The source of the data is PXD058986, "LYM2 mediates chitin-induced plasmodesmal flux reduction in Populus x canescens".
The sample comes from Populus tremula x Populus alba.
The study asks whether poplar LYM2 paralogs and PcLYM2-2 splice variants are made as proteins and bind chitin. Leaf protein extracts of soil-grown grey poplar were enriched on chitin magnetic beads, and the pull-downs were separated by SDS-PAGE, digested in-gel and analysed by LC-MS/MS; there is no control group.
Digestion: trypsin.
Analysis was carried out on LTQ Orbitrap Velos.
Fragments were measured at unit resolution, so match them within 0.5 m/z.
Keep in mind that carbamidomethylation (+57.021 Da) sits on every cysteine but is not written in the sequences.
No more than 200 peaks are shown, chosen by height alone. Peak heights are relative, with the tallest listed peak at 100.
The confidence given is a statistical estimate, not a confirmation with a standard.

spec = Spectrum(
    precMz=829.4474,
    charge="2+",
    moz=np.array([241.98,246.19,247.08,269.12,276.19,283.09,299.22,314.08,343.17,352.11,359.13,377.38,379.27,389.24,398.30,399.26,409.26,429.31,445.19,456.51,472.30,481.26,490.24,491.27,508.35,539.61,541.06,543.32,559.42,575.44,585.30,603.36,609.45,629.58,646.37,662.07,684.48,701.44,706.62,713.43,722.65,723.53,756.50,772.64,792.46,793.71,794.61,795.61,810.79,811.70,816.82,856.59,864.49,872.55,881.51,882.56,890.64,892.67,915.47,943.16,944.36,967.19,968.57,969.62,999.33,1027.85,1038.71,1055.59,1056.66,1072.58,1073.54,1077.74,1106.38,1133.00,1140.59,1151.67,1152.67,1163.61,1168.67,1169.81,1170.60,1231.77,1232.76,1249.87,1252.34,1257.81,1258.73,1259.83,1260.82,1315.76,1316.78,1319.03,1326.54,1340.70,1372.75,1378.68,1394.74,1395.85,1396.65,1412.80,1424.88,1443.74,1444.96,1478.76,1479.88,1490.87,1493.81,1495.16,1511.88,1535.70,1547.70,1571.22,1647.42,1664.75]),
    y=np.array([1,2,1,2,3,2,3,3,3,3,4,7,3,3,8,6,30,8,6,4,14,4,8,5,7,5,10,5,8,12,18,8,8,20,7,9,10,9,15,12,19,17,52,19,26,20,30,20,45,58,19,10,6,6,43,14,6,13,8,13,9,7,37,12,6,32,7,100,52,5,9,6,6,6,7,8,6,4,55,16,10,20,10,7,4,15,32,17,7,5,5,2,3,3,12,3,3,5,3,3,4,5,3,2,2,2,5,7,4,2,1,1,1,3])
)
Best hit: ITAGFISSSANTVYVK 99%
Formula: C75H120N18O24
Calculated monoisotopic mass: 1656.8723 Da
Intensity explained: 45%
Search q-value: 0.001
Stretches of unproven order: I1-T2, A10-N11
What each peak is: 1055.59 (y10); 1168.67 (y11); 1056.66 (y10 13C); 881.51 (y8); 968.57 (y9); 409.26 (y3); 794.61 (y7); 1231.77 (b13-18); 795.61 (y7 13C); 722.65 (y14^2); 585.30 (b6-18); 1169.81 (y11 13C); 472.30 (b5-18); 882.56 (y8 13C); 1372.75 (y13); 969.62 (y9 13C); 713.43 (y14-18^2); 575.44 (a6); 1232.76 (b13-18 13C); 603.36 (b6); 609.45 (y5); 1151.67 (y11-17); 490.24 (b5); 508.35 (y4); 1152.67 (y11-17 13C); 1443.74 (y14); 1315.76 (y12); 1493.81 (b15-18); 1316.78 (y12 13C); 1511.88 (b15); 343.17 (b4); 1412.80 (b14); 1394.74 (b14-18); 246.19 (y2)